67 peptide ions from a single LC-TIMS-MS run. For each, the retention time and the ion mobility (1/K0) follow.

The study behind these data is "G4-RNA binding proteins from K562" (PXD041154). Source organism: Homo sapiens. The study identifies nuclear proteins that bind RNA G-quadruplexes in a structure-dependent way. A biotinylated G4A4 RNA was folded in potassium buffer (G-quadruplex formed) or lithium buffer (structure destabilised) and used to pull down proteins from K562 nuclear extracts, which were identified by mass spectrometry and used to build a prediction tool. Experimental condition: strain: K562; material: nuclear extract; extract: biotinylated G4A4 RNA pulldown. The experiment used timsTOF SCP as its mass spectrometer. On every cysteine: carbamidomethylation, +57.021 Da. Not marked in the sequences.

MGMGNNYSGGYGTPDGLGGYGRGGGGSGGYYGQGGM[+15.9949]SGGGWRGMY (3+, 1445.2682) RT 32.3 min; 1/K0 = 1.132
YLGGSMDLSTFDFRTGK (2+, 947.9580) RT 32.6 min; 1/K0 = 1.160
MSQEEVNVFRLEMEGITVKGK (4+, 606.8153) RT 32.2 min; 1/K0 = 0.836
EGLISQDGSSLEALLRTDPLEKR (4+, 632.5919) RT 37.7 min; 1/K0 = 0.869
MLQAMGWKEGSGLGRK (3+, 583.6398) RT 20.2 min; 1/K0 = 0.854
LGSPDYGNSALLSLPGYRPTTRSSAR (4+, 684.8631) RT 27.0 min; 1/K0 = 0.921
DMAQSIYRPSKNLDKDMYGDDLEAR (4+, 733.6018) RT 23.9 min; 1/K0 = 0.913
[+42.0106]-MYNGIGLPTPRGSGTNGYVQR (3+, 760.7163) RT 30.2 min; 1/K0 = 0.916
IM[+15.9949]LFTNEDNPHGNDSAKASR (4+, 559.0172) RT 17.2 min; 1/K0 = 0.867
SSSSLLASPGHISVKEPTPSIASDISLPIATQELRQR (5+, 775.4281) RT 32.1 min; 1/K0 = 1.049
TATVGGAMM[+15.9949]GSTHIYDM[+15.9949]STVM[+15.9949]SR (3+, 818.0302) RT 19.7 min; 1/K0 = 1.017
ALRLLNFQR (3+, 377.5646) RT 25.5 min; 1/K0 = 0.722
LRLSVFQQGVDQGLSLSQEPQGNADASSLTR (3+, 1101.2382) RT 33.7 min; 1/K0 = 1.061
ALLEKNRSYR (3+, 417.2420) RT 9.8 min; 1/K0 = 0.724
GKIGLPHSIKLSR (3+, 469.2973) RT 17.2 min; 1/K0 = 0.799
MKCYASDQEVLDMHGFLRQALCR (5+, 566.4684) RT 32.4 min; 1/K0 = 0.823
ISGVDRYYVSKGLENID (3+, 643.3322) RT 26.2 min; 1/K0 = 0.816
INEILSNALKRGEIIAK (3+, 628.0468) RT 28.7 min; 1/K0 = 0.899
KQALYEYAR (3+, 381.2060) RT 15.1 min; 1/K0 = 0.699
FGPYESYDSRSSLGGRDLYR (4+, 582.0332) RT 22.7 min; 1/K0 = 0.835
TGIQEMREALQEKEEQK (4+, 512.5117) RT 22.1 min; 1/K0 = 0.760
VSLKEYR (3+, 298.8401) RT 12.7 min; 1/K0 = 0.653
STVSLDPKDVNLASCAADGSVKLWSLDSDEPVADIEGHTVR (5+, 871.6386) RT 36.6 min; 1/K0 = 1.050
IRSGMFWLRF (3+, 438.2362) RT 37.8 min; 1/K0 = 0.721
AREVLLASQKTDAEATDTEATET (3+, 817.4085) RT 17.4 min; 1/K0 = 0.920
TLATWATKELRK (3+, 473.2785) RT 22.5 min; 1/K0 = 0.747
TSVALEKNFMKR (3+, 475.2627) RT 17.2 min; 1/K0 = 0.738
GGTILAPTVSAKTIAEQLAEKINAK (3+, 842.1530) RT 36.4 min; 1/K0 = 1.068
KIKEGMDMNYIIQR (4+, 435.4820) RT 21.4 min; 1/K0 = 0.763
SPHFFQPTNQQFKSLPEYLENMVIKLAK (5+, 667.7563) RT 42.6 min; 1/K0 = 0.941
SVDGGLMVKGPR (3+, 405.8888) RT 16.4 min; 1/K0 = 0.733
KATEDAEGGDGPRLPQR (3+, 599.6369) RT 12.0 min; 1/K0 = 0.862
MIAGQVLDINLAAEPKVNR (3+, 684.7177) RT 30.6 min; 1/K0 = 0.948
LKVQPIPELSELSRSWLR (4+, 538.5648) RT 37.7 min; 1/K0 = 0.847
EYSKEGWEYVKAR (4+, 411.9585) RT 17.3 min; 1/K0 = 0.733
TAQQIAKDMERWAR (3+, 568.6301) RT 25.4 min; 1/K0 = 0.830
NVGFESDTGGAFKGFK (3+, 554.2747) RT 25.0 min; 1/K0 = 0.836
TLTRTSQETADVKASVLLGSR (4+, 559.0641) RT 20.8 min; 1/K0 = 0.811
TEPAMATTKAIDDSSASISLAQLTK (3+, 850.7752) RT 30.7 min; 1/K0 = 1.087
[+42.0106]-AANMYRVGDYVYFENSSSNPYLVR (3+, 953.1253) RT 39.8 min; 1/K0 = 1.113
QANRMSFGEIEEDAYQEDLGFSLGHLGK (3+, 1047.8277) RT 38.0 min; 1/K0 = 1.139
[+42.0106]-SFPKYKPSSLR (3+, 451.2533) RT 19.3 min; 1/K0 = 0.812
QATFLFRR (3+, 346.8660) RT 20.7 min; 1/K0 = 0.684
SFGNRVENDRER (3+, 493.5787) RT 8.8 min; 1/K0 = 0.747
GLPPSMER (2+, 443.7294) RT 14.6 min; 1/K0 = 0.769
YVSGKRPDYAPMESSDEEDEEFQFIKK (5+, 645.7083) RT 24.3 min; 1/K0 = 0.906
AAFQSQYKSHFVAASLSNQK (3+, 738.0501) RT 19.4 min; 1/K0 = 0.913
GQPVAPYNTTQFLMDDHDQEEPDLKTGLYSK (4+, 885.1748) RT 29.8 min; 1/K0 = 1.041
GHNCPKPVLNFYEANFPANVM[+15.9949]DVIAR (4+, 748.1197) RT 34.0 min; 1/K0 = 0.855
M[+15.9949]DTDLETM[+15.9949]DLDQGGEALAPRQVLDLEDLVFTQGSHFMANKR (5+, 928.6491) RT 42.6 min; 1/K0 = 1.071
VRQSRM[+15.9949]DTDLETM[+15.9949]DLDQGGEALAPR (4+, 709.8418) RT 20.0 min; 1/K0 = 0.893
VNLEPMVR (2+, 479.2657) RT 21.5 min; 1/K0 = 0.793
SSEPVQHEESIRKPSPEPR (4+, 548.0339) RT 10.2 min; 1/K0 = 0.833
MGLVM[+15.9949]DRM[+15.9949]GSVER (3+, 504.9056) RT 14.6 min; 1/K0 = 0.752
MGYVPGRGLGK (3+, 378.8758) RT 16.4 min; 1/K0 = 0.717
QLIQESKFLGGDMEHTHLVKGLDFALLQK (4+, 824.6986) RT 33.4 min; 1/K0 = 1.026
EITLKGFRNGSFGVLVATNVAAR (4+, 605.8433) RT 32.1 min; 1/K0 = 0.892
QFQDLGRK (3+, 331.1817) RT 12.0 min; 1/K0 = 0.650
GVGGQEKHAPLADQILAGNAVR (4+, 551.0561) RT 22.1 min; 1/K0 = 0.851
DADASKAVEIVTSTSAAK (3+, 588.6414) RT 23.4 min; 1/K0 = 0.846
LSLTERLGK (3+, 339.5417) RT 18.2 min; 1/K0 = 0.675
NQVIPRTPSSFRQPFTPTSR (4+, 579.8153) RT 21.7 min; 1/K0 = 0.857
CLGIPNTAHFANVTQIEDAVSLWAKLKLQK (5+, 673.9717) RT 42.5 min; 1/K0 = 0.921
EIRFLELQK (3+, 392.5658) RT 26.3 min; 1/K0 = 0.732
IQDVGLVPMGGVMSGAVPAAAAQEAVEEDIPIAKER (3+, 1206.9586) RT 41.7 min; 1/K0 = 1.142
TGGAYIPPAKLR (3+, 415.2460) RT 16.1 min; 1/K0 = 0.774
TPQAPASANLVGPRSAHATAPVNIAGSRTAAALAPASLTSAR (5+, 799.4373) RT 24.7 min; 1/K0 = 1.065